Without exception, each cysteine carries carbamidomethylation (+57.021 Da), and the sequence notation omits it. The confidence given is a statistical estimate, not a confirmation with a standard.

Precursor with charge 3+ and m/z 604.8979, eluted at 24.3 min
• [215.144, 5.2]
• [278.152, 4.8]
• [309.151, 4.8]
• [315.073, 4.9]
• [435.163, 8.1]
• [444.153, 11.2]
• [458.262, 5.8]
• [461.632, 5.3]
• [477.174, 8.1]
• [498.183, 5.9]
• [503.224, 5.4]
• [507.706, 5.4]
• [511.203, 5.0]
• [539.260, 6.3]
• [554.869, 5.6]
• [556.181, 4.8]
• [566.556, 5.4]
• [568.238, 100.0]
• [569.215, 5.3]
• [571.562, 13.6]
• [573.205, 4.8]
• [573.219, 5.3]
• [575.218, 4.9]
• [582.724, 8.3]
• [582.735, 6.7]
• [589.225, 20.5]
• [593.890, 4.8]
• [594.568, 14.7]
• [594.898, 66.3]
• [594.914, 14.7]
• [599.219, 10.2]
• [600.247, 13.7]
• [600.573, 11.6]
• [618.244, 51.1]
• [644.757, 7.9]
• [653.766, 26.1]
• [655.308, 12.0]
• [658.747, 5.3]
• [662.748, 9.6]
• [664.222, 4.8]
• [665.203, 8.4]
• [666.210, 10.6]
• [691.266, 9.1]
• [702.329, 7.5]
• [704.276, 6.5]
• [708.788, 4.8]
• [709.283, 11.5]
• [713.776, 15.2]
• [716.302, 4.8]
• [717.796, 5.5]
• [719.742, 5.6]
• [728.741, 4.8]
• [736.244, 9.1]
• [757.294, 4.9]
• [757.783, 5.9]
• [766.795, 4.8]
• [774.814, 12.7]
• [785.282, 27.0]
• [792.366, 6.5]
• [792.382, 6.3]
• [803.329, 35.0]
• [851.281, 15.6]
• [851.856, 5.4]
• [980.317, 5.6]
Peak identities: 556.181 -> y8²⁺; 566.556 -> y13³⁺; 599.219 -> parent-NH3³⁺; 664.222 -> y10²⁺; 665.203 -> y4; 702.329 -> b6; 719.742 -> y11-H2O²⁺; 728.741 -> y11²⁺; 736.244 -> y5; 785.282 -> y12²⁺; 851.281 -> y6; 980.317 -> y7
Putative IDs:
1) DKLESEMEDAY[+79.9663]HEH [probable]
Mods: phosphorylation on Y11 | Calculated mass: 1811.6710 Da | Cleavage: one end was not made by the enzyme | Residues whose order the peaks leave open: S5-E6, Y11-H14

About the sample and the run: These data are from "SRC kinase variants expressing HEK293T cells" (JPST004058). This sample is of Homo sapiens origin. The sample: strain: HEK293T; material: cell lysate; extract: TiO2 phosphopeptide enrichment. Proteolytic enzyme: trypsin.